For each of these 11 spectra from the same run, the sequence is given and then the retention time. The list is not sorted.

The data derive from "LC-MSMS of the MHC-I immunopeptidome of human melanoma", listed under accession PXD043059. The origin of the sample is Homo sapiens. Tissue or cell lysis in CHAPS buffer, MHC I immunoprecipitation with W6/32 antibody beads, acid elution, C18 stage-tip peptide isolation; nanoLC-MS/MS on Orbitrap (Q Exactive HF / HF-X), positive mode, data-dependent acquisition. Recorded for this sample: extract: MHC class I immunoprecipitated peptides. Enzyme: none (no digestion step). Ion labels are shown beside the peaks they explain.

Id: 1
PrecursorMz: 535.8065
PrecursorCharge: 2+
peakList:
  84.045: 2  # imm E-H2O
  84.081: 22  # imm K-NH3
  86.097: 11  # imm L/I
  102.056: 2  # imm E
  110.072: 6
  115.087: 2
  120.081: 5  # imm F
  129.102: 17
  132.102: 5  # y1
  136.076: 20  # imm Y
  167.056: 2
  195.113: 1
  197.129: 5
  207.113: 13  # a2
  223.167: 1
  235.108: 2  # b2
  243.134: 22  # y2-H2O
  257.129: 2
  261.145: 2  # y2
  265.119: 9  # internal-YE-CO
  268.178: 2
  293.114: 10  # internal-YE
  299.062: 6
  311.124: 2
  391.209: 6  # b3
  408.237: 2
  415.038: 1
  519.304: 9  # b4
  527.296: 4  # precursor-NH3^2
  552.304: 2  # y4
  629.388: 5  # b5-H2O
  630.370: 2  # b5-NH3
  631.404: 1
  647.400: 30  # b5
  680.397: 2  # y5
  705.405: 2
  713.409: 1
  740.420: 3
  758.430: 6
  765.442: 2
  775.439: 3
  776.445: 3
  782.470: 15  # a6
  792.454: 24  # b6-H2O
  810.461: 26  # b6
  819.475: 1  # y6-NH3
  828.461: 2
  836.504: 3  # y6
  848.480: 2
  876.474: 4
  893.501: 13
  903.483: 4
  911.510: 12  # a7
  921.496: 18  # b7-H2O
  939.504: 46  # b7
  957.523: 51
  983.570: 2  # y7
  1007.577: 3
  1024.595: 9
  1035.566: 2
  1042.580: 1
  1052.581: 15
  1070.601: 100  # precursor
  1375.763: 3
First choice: SFRKKYEL
Match confidence: 99%
RT: 33.2 min

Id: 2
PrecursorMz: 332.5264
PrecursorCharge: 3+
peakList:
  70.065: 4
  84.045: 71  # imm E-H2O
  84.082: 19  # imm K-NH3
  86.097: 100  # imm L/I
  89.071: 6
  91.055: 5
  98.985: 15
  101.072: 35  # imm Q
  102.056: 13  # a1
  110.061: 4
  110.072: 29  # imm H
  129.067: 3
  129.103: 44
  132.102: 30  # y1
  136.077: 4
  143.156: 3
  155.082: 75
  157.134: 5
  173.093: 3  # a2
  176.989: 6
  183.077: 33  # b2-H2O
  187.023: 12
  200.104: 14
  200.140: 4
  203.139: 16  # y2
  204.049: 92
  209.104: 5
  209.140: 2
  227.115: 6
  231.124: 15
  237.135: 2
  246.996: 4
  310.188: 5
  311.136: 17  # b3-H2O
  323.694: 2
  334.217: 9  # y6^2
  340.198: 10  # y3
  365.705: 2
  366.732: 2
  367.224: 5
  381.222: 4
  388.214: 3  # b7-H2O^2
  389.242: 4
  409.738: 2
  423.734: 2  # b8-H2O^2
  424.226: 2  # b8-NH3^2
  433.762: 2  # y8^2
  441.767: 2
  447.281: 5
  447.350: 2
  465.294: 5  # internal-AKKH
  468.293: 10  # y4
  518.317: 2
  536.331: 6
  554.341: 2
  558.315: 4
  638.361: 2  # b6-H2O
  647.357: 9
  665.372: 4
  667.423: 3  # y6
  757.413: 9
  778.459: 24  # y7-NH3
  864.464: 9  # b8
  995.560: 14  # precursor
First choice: EAQAKKHAL
Match confidence: 99%
RT: 15.8 min

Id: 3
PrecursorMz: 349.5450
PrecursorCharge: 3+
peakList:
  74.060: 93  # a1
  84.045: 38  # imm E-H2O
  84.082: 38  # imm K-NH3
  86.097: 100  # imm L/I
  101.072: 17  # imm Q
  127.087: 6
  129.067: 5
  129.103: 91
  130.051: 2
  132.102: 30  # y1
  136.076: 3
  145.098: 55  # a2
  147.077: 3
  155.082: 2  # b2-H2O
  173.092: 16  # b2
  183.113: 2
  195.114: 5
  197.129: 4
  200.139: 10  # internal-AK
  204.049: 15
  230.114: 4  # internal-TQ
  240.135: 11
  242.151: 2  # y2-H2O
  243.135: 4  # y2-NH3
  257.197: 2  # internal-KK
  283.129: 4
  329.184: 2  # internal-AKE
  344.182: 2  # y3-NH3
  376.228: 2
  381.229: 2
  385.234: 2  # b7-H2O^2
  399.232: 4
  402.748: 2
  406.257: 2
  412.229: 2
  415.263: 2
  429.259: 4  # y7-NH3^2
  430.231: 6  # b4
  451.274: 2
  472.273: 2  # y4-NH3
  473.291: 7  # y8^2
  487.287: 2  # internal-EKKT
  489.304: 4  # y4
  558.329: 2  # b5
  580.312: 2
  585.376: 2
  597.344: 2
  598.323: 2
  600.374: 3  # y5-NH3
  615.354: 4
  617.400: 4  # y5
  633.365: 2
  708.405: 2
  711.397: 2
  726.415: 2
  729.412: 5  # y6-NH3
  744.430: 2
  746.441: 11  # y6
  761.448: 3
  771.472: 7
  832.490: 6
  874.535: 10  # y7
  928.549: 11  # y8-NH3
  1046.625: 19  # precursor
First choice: TAKEKKTQL
Match confidence: 99%
RT: 15.5 min

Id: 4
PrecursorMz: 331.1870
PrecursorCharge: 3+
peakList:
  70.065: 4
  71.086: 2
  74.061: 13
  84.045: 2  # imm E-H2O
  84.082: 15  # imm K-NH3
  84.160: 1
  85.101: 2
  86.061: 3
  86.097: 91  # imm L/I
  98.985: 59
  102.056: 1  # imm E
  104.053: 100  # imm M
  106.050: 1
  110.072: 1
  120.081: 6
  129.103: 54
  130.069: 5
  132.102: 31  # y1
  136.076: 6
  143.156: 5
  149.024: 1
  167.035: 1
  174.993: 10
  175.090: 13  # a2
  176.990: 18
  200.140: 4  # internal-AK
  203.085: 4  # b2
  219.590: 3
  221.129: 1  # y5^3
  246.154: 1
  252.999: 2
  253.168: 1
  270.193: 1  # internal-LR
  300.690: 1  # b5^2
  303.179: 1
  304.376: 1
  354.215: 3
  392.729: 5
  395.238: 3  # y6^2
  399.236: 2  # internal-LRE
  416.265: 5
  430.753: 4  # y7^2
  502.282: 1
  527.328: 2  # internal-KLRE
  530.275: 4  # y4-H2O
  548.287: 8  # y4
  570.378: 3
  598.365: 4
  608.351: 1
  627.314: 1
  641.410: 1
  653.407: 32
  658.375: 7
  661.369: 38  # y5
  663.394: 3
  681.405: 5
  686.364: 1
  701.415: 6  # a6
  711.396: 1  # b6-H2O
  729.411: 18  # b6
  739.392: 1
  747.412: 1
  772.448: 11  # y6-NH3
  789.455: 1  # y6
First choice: MAKLREML
Match confidence: 99%
RT: 50.2 min

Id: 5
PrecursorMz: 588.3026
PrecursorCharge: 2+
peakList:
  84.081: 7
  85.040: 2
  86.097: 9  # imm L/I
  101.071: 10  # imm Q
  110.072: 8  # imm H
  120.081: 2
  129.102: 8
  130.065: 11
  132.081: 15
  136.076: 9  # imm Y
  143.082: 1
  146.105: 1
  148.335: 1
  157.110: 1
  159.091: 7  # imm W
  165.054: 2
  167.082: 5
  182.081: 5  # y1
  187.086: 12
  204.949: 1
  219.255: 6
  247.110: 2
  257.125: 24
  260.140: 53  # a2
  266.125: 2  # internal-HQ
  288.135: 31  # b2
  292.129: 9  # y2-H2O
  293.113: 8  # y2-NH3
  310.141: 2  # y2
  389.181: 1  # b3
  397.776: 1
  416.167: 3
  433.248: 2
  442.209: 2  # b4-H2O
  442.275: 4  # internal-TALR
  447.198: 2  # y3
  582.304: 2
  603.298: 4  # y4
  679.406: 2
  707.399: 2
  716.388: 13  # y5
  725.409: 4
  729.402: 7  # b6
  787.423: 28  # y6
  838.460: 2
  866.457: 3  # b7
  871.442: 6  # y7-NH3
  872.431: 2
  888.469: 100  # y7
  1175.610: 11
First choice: TWTALRHQY
Match confidence: 99%
RT: 44.7 min

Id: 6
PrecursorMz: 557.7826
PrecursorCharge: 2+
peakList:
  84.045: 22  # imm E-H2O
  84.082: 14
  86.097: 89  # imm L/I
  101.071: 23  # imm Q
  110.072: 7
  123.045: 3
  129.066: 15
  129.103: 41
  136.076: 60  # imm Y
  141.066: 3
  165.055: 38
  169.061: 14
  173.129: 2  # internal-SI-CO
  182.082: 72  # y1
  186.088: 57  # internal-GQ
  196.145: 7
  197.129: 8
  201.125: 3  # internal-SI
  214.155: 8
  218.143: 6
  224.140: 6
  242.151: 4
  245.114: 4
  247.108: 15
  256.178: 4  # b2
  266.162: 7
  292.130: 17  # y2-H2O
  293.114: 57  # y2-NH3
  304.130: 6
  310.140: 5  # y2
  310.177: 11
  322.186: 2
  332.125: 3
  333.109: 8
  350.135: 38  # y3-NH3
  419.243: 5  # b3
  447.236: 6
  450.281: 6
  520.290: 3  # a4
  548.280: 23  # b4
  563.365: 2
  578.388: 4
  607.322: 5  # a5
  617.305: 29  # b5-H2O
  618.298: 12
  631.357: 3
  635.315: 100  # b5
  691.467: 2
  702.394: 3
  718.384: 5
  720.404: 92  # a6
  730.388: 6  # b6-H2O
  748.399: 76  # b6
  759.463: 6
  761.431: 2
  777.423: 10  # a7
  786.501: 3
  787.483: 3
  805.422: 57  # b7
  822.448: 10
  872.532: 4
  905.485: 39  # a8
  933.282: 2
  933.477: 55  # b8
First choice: RVYESIGQY
Match confidence: 99%
RT: 47.7 min

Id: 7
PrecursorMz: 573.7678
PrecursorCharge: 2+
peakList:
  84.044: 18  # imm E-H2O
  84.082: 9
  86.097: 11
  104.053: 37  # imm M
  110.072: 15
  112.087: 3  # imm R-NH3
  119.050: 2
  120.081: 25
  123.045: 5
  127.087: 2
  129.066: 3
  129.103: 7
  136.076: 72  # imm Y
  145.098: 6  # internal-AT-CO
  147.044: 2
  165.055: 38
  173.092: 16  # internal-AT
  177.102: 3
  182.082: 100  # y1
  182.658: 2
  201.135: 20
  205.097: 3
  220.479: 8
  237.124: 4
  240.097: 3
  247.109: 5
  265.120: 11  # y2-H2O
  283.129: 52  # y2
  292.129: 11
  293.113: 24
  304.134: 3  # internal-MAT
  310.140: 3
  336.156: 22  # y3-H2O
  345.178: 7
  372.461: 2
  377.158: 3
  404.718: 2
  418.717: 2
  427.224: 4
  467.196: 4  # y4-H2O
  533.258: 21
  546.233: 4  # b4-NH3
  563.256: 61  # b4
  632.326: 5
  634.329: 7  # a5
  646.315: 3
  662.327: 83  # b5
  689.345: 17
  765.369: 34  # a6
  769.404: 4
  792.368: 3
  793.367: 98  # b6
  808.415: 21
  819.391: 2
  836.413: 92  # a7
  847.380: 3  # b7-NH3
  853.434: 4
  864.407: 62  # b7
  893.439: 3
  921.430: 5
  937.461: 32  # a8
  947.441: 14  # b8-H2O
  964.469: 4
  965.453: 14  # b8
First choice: RYNEVMATY
Match confidence: 99%
RT: 48.0 min

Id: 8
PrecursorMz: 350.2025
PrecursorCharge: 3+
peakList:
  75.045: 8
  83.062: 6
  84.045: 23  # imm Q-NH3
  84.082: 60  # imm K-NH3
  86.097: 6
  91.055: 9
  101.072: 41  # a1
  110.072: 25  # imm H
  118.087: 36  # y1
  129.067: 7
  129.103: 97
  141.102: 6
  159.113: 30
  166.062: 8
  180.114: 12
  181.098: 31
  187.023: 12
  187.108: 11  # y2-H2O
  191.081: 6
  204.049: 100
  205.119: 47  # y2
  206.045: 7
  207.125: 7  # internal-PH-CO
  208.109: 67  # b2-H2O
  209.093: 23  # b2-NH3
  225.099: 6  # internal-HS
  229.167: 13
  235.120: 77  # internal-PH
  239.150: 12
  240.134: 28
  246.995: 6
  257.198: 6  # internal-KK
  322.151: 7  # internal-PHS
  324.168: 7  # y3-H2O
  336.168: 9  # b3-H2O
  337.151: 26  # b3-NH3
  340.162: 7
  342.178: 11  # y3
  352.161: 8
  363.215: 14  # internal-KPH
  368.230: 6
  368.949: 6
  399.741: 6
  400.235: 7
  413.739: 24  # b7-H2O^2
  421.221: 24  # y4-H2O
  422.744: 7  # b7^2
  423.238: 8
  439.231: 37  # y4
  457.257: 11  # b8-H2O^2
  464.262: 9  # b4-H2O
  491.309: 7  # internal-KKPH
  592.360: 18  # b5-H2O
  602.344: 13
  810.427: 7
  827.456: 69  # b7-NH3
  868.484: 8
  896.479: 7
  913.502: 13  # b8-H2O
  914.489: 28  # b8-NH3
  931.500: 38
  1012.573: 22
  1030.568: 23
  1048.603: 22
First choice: QPQKKPHSV
Match confidence: 99%
RT: 14.1 min

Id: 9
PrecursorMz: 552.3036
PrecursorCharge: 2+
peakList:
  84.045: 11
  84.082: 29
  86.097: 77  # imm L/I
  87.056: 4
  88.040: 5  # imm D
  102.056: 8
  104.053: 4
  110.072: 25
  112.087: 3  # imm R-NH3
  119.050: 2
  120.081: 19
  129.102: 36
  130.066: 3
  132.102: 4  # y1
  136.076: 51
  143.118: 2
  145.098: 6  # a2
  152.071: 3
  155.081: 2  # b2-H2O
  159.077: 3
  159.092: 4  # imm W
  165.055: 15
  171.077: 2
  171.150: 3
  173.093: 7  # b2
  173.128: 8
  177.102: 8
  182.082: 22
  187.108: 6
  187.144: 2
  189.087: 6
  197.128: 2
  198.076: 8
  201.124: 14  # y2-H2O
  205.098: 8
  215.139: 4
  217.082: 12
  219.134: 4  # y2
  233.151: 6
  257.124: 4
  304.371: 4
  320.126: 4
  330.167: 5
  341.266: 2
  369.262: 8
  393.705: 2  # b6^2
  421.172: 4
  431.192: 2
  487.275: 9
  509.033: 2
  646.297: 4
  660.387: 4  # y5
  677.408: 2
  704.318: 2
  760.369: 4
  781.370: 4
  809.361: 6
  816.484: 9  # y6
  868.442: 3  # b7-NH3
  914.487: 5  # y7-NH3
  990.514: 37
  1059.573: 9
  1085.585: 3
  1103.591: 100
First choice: TADRWRVSL
Match confidence: 99%
RT: 55.4 min

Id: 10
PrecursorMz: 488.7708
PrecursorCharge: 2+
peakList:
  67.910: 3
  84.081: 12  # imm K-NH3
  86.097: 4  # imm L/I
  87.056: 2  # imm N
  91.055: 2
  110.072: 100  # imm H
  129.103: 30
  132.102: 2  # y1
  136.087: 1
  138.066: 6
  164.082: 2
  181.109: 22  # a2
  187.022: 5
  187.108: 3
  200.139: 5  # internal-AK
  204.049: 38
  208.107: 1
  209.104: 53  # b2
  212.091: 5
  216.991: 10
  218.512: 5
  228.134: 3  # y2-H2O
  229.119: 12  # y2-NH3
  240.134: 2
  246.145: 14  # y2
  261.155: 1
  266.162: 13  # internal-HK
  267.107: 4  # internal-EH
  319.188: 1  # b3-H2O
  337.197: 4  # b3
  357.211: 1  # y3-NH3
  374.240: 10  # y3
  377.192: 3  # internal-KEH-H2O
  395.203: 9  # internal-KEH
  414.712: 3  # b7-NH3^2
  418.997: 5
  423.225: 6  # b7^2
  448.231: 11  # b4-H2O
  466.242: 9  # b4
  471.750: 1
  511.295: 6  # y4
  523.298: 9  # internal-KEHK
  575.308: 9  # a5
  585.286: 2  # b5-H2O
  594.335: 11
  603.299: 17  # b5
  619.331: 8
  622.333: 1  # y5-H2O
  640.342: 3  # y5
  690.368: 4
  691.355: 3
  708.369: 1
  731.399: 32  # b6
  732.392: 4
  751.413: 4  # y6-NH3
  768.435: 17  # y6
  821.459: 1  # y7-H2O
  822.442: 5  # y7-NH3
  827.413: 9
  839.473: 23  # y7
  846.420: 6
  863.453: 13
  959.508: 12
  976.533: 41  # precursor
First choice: HAKEHKNL
Match confidence: 99%
RT: 11.9 min

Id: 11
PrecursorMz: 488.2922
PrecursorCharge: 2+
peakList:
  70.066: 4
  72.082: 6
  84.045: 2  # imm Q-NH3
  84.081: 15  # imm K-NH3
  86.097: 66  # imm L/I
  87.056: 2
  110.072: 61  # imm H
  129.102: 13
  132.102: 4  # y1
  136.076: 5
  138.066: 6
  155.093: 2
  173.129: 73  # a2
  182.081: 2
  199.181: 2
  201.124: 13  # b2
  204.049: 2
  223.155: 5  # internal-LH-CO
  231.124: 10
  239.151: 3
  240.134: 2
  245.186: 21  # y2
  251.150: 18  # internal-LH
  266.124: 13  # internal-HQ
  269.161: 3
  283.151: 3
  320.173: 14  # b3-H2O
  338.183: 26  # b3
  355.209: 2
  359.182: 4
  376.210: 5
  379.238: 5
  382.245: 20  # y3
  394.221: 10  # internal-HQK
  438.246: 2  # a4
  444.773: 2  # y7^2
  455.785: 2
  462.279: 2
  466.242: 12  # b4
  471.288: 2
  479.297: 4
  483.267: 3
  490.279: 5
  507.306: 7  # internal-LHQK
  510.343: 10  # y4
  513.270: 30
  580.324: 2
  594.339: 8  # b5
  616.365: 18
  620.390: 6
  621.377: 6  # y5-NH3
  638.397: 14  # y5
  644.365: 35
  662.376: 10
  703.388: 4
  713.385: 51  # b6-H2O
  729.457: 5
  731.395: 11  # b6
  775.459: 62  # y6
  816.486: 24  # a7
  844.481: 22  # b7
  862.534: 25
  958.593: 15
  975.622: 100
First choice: SLHQKHLL
Match confidence: 99%
RT: 30.1 min